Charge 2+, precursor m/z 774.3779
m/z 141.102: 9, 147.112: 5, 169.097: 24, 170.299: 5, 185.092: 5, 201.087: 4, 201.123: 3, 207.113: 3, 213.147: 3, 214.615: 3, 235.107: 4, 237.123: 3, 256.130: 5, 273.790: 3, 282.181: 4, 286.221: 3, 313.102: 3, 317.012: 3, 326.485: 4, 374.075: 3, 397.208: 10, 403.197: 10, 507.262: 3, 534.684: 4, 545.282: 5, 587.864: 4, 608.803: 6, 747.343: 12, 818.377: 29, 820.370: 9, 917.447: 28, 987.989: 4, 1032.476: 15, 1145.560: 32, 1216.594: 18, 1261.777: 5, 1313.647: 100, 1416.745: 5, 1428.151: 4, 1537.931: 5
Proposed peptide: FSPALDVASDNHFK (very high)
Modified residues: none | Elemental formula: C70H102N18O22 | Error: -0.2 ppm | Bond coverage: 9 of 13 | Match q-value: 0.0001 | Taxon: Mus musculus | Residues the ladder does not order: F1-S2, S9-D10, N11-F13
Explained peaks: int. PA-CO at 141.102, y1+ at 147.112, int. PA at 169.097, int. SP at 185.092, a2+ at 207.113, b2+ at 235.107, int. SPA at 256.130, int. PAL at 282.181, int. PALD at 397.208, b4+ at 403.197, y4+ at 545.282, y11++ at 608.803, y6+ at 747.343, y7+ at 818.377, y8+ at 917.447, y9+ at 1032.476, y10+ at 1145.560, y11+ at 1216.594, y12+ at 1313.647

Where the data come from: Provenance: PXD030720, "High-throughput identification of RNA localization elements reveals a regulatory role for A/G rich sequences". The biological material was derived from Mus musculus. Sample conditions: material: RNA pull-down eluate from differentiated neuronal cell lysate; extract: desthiobiotinylated RNA affinity purification. Proteolytic enzyme: trypsin. Measurements were performed with Q Exactive HF as the instrument. Where isotope peaks gave a fragment's charge, it was converted to its singly charged m/z.